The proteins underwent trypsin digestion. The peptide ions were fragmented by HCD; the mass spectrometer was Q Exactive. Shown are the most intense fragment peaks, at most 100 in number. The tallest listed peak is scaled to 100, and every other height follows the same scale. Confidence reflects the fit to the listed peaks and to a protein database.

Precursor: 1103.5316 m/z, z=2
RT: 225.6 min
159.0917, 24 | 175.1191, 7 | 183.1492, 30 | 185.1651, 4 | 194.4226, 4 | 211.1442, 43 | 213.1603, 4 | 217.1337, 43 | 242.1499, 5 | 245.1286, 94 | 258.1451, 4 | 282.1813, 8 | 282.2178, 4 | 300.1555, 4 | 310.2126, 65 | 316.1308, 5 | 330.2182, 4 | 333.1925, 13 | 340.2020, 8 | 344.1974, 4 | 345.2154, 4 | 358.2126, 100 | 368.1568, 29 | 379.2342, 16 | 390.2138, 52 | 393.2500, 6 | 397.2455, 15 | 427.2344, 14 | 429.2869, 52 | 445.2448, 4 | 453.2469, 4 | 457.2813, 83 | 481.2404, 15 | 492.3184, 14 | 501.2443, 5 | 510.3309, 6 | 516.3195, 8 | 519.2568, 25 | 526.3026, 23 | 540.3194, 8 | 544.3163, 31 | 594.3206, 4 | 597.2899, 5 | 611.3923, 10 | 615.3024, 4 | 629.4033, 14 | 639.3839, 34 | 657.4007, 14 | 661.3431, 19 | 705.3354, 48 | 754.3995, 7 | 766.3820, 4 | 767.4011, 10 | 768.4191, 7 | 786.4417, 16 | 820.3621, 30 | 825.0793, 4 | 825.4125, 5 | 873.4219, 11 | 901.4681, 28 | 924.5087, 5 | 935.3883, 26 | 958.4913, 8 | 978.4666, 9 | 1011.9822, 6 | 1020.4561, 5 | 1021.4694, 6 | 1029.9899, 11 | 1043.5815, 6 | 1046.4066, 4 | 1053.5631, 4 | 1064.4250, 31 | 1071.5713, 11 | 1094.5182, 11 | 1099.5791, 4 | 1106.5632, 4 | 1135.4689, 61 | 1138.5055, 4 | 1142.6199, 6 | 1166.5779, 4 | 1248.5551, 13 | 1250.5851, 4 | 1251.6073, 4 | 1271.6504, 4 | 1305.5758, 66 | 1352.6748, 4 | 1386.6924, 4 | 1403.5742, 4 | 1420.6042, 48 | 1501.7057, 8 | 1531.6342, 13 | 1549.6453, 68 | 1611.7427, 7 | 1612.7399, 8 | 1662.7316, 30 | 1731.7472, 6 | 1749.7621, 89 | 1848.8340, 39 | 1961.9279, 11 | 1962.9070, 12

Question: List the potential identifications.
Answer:
* FPIVSIEDGLAEDDWEGWK - 0.90

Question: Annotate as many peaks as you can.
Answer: 159.0917: immonium W | 183.1492: internal PI-CO | 185.1651: internal IV-CO | 211.1442: internal PI | 213.1603: internal IV | 217.1337: a2 | 242.1499: internal GLA | 245.1286: b2 | 310.2126: internal PIV | 316.1308: internal WE | 330.2182: a3 | 333.1925: y2 | 340.2020: b3-H2O | 358.2126: b3 | 390.2138: y3 | 397.2455: internal PIVS | 429.2869: a4 | 457.2813: b4 | 501.2443: y4-H2O | 510.3309: internal PIVSI | 516.3195: a5 | 519.2568: y4 | 526.3026: b5-H2O | 544.3163: b5 | 629.4033: a6 | 639.3839: b6-H2O | 657.4007: b6 | 705.3354: y5 | 786.4417: b7 | 820.3621: y6 | 901.4681: b8 | 935.3883: y7 | 958.4913: b9 | 1021.4694: y18-NH3^2 | 1029.9899: y18^2 | 1043.5815: a10 | 1053.5631: b10-H2O | 1064.4250: y8 | 1071.5713: b10 | 1094.5182: precursor-H2O^2 | 1135.4689: y9 | 1142.6199: b11 | 1248.5551: y10 | 1271.6504: b12 | 1305.5758: y11 | 1386.6924: b13 | 1403.5742: y12-NH3 | 1420.6042: y12 | 1501.7057: b14 | 1531.6342: y13-H2O | 1549.6453: y13 | 1662.7316: y14 | 1731.7472: y15-H2O | 1749.7621: y15 | 1848.8340: y16 | 1961.9279: y17

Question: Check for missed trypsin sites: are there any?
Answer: No missed cleavages.

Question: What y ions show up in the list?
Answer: y2, y3, y4, y5, y6, y7, y8, y9, y10, y11, y12, y13, y14, y15, y16, y17 and y18.